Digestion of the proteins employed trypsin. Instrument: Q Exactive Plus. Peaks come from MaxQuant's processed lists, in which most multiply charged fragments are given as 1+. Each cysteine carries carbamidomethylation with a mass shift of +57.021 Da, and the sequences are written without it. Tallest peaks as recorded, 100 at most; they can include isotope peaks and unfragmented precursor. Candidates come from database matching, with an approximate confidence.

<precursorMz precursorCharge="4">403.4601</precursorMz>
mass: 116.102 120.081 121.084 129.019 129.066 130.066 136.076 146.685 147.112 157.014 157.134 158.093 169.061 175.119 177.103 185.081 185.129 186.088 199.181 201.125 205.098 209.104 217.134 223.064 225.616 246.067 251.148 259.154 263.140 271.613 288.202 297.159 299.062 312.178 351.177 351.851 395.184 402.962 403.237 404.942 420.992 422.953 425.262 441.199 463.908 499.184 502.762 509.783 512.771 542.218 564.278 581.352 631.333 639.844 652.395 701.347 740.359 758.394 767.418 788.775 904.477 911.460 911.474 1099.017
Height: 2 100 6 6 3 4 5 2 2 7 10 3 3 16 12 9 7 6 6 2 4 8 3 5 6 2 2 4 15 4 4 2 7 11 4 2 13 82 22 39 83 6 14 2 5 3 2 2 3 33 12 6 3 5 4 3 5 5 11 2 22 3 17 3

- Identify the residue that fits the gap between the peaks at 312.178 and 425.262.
  The residue mass of leucine or isoleucine (L/I) is 113.084, which matches the gap of 113.084.

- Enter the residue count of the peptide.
  A total of 14 residues.

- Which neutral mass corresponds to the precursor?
  1609.811 Da, where the mass equals 4 times (m/z − 1.00728).

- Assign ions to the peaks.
  120.081 is Imm-F, 121.084 is Imm-F 13C, 158.093 is y1-NH3, 175.119 is y1, 177.103 is a2, 205.098 is b2, 312.178 is y2, 425.262 is y3, 581.352 is y5, 631.333 is y11-NH3(2+), 639.844 is y11(2+), 652.395 is y6, 767.418 is y7, 904.477 is y8

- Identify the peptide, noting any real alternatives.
  FGQNFLHDAGVIHR
Confidence in the match: 0.99

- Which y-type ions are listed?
  y1, y2, y3, y5, y6, y7, y8 and y11.

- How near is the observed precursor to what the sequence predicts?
  That is an error of 0.0 ppm, since the calculated m/z is 403.4601.

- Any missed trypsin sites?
  No, none.

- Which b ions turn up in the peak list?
  b2.